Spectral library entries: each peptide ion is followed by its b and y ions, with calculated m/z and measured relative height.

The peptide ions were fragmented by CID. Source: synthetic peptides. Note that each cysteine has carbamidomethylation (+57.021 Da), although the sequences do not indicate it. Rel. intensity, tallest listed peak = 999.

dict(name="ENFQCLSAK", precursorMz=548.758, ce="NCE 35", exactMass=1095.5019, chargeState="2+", ms2=[(209.637,1,"y4^2"),(218.150,171,"y2"),(244.093,57,"b2"),(305.182,884,"y3"),(353.681,34,"y6^2"),(391.161,37,"b3"),(418.266,345,"y4"),(427.215,363,"y7^2"),(484.237,141,"y8^2"),(519.220,41,"b4"),(578.297,999,"y5"),(679.250,19,"b5"),(706.355,427,"y6"),(792.334,60,"b6"),(853.424,237,"y7"),(879.367,20,"b7"),(950.404,28,"b8"),(967.467,2,"y8")])

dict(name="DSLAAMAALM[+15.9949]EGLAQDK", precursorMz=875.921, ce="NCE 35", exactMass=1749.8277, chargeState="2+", ms2=[(262.140,168,"y2"),(316.150,37,"b3"),(387.187,110,"b4"),(390.198,348,"y3"),(454.213,7,"y8^2"),(458.225,110,"b5"),(461.235,894,"y4"),(546.274,6,"y10^2"),(574.320,408,"y5"),(589.265,138,"b6"),(631.341,921,"y6"),(647.312,38,"y12^2"),(660.302,235,"b7"),(682.831,62,"y13^2"),(718.350,109,"y14^2"),(731.339,292,"b8"),(760.384,752,"y7"),(774.892,110,"y15^2"),(818.408,8,"y16^2"),(844.423,488,"b9"),(907.419,713,"y8"),(991.459,460,"b10"),(1020.503,591,"y9"),(1091.540,625,"y10"),(1120.501,643,"b11"),(1162.577,530,"y11"),(1177.523,403,"b12"),(1290.607,999,"b13"),(1293.618,423,"y12"),(1361.644,910,"b14"),(1364.655,301,"y13"),(1435.692,70,"y14"),(1489.703,559,"b15"),(1548.776,3,"y15"),(1604.729,148,"b16")])

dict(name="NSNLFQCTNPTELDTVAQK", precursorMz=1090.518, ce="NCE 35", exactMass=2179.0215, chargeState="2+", ms2=[(316.125,15,"b3"),(346.208,278,"y3"),(429.209,126,"b4"),(445.277,93,"y4"),(546.325,227,"y5"),(576.278,93,"b5"),(661.352,331,"y6"),(704.336,158,"b6"),(774.436,709,"y7"),(802.883,50,"y14^2"),(864.367,137,"b7"),(876.417,94,"y15^2"),(903.478,207,"y8"),(932.959,122,"y16^2"),(965.415,101,"b8"),(989.981,174,"y17^2"),(1004.526,61,"y9"),(1033.497,79,"y18^2"),(1079.458,222,"b9"),(1101.579,999,"y10"),(1215.622,530,"y11"),(1277.558,67,"b11"),(1316.669,320,"y12"),(1406.600,196,"b12"),(1476.700,545,"y13"),(1519.685,127,"b13"),(1604.758,333,"y14"),(1634.712,159,"b14"),(1735.759,53,"b15"),(1751.827,310,"y15"),(1834.828,296,"b16"),(1864.911,38,"y16"),(1905.865,62,"b17")])

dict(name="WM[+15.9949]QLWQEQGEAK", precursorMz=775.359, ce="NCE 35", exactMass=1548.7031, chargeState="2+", ms2=[(218.150,16,"y2"),(331.161,3,"y6^2"),(334.122,246,"b2"),(347.193,23,"y3"),(395.190,1,"y7^2"),(404.214,187,"y4"),(462.181,149,"b3"),(488.230,5,"y8^2"),(532.273,174,"y5"),(544.772,5,"y9^2"),(575.265,259,"b4"),(608.801,26,"y10^2"),(661.315,375,"y6"),(682.319,111,"y11^2"),(761.344,188,"b5"),(789.374,458,"y7"),(889.403,116,"b6"),(975.453,999,"y8"),(1018.445,93,"b7"),(1088.537,366,"y9"),(1146.504,91,"b8"),(1203.525,21,"b9"),(1216.596,709,"y10"),(1332.568,103,"b10"),(1363.631,27,"y11"),(1403.605,88,"b11")])

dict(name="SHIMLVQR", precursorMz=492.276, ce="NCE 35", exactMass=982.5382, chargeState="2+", ms2=[(175.119,25,"y1"),(225.098,590,"b2"),(258.169,5,"y4^2"),(303.178,56,"y2"),(338.182,480,"b3"),(341.191,3,"b6^2"),(402.246,123,"y3"),(405.221,3,"b7^2"),(448.760,134,"y7^2"),(469.223,115,"b4"),(515.330,156,"y4"),(582.307,96,"b5"),(646.370,799,"y5"),(681.375,51,"b6"),(759.455,999,"y6"),(809.434,69,"b7")])

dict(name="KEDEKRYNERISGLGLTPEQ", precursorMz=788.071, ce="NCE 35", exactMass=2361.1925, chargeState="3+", ms2=[(258.145,24,"b2"),(276.119,11,"y2"),(373.172,304,"y3"),(393.709,1,"b6^2"),(474.219,62,"y4"),(475.241,15,"b7^2"),(502.214,8,"b4"),(532.262,3,"b8^2"),(587.304,9,"y5"),(596.783,17,"b9^2"),(630.309,18,"b5"),(644.325,15,"y6"),(707.370,3,"y13^2"),(731.376,23,"b11^2"),(757.409,11,"y7"),(774.892,15,"b12^2"),(786.410,1,"b6"),(803.403,14,"b13^2"),(814.430,6,"y8"),(859.945,93,"b14^2"),(866.952,20,"y15^2"),(888.455,35,"b15^2"),(901.463,11,"y9"),(931.000,90,"y16^2"),(944.997,399,"b16^2"),(949.474,4,"b7"),(995.521,999,"y17^2"),(1014.547,3,"y10"),(1053.035,59,"y18^2"),(1063.517,1,"b8"),(1108.569,760,"b19^2"),(1117.556,129,"y19^2"),(1170.648,8,"y11"),(1192.559,8,"b9"),(1299.690,3,"y12"),(1348.660,1,"b10"),(1413.733,1,"y13"),(1576.797,1,"y14")])

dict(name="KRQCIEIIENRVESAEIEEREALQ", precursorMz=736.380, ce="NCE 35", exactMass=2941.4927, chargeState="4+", ms2=[(229.464,1,"b5^3"),(260.160,51,"y2"),(272.478,1,"b6^3"),(285.203,1,"b2"),(287.150,1,"b4^2"),(331.198,4,"y3"),(343.692,5,"b5^2"),(347.867,1,"b8^3"),(373.196,2,"y6^2"),(390.882,1,"b9^3"),(408.213,13,"b6^2"),(413.262,1,"b3"),(428.896,4,"b10^3"),(437.717,3,"y7^2"),(460.240,8,"y4"),(464.755,32,"b7^2"),(480.930,3,"b11^3"),(494.259,19,"y8^2"),(521.297,21,"b8^2"),(553.616,1,"y14^3"),(556.966,20,"b13^3"),(558.780,5,"y9^2"),(573.293,2,"b4"),(585.819,28,"b9^2"),(585.977,28,"b14^3"),(594.299,3,"y10^2"),(609.656,42,"b15^3"),(616.341,42,"y5"),(637.815,3,"y11^2"),(642.840,3,"b10^2"),(652.670,296,"b16^3"),(672.340,200,"y17^3"),(686.377,5,"b5"),(690.365,23,"b17^3"),(702.336,4,"y12^2"),(710.034,9,"y18^3"),(720.891,10,"b11^2"),(745.384,81,"y6"),(770.425,16,"b12^2"),(776.393,33,"b19^3"),(815.419,9,"b6"),(829.921,7,"y14^2"),(834.946,51,"b13^2"),(844.087,2,"y21^3"),(874.427,145,"y7"),(878.462,13,"b14^2"),(886.942,26,"y15^2"),(895.120,999,"b22^3"),(913.981,66,"b15^2"),(928.503,11,"b7"),(938.807,16,"y23^3"),(951.464,41,"y16^2"),(978.502,357,"b16^2"),(987.511,46,"y8"),(1008.006,38,"y17^2"),(1035.044,78,"b17^2"),(1041.587,4,"b8"),(1064.548,27,"y18^2"),(1099.565,26,"b18^2"),(1116.553,12,"y9"),(1129.069,8,"y19^2"),(1164.087,6,"b19^2"),(1170.630,5,"b9"),(1185.611,1,"y20^2"),(1187.590,1,"y10"),(1274.622,2,"y11"),(1329.656,1,"y22^2"),(1403.665,1,"y12"),(1502.733,1,"y13")])

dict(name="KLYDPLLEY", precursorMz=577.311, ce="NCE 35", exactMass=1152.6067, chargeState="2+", ms2=[(182.081,234,"y1"),(242.186,11,"b2"),(309.168,1,"b5^2"),(311.124,235,"y2"),(365.710,2,"b6^2"),(405.250,103,"b3"),(422.252,58,"b7^2"),(424.208,98,"y3"),(486.774,585,"b8^2"),(520.277,205,"b4"),(537.292,6,"y4"),(617.329,11,"b5"),(634.345,171,"y5"),(730.413,254,"b6"),(749.372,102,"y6"),(843.497,848,"b7"),(912.435,15,"y7"),(972.540,999,"b8"),(1025.519,2,"y8")])

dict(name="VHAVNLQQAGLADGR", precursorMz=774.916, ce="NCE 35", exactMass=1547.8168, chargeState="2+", ms2=[(232.140,187,"y2"),(237.135,333,"b2"),(308.172,461,"b3"),(330.177,22,"y7^2"),(347.167,201,"y3"),(394.206,4,"y8^2"),(407.240,192,"b4"),(418.204,193,"y4"),(458.236,8,"y9^2"),(481.264,4,"b9^2"),(514.778,13,"y10^2"),(521.283,129,"b5"),(531.289,109,"y5"),(566.317,54,"b11^2"),(588.310,462,"y6"),(621.333,5,"y12^2"),(634.367,366,"b6"),(656.852,17,"y13^2"),(659.347,510,"y7"),(659.349,510,"b13^2"),(687.860,7,"b14^2"),(725.381,493,"y14^2"),(762.426,219,"b7"),(787.406,314,"y8"),(890.484,255,"b8"),(915.464,584,"y9"),(961.521,334,"b9"),(1018.543,90,"b10"),(1028.548,350,"y10"),(1131.627,256,"b11"),(1142.591,873,"y11"),(1202.664,280,"b12"),(1241.660,405,"y12"),(1312.697,999,"y13"),(1317.691,332,"b13"),(1374.712,27,"b14")])

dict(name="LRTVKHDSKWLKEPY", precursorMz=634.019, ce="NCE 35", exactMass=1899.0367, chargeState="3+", ms2=[(182.081,19,"y1"),(186.124,2,"b3^2"),(270.192,13,"b2"),(279.134,383,"y2"),(325.181,3,"y5^2"),(368.235,11,"b6^2"),(371.240,16,"b3"),(408.177,22,"y3"),(418.221,6,"y6^2"),(425.748,137,"b7^2"),(469.264,58,"b8^2"),(470.309,39,"b4"),(482.269,20,"y7^2"),(525.785,170,"y8^2"),(533.312,227,"b9^2"),(536.271,60,"y4"),(583.298,68,"y9^2"),(598.404,174,"b5"),(626.352,36,"b10^2"),(649.356,42,"y5"),(651.828,93,"y10^2"),(682.893,251,"b11^2"),(715.875,10,"y11^2"),(735.462,49,"b6"),(746.941,346,"b12^2"),(765.409,10,"y12^2"),(811.462,999,"b13^2"),(815.933,26,"y13^2"),(835.435,105,"y6"),(850.489,249,"b7"),(859.989,140,"b14^2"),(893.984,23,"y14^2"),(937.521,14,"b8"),(963.530,18,"y7"),(1050.562,47,"y8"),(1065.616,19,"b9"),(1165.589,15,"y9"),(1251.696,10,"b10"),(1302.648,3,"y10"),(1364.780,8,"b11")])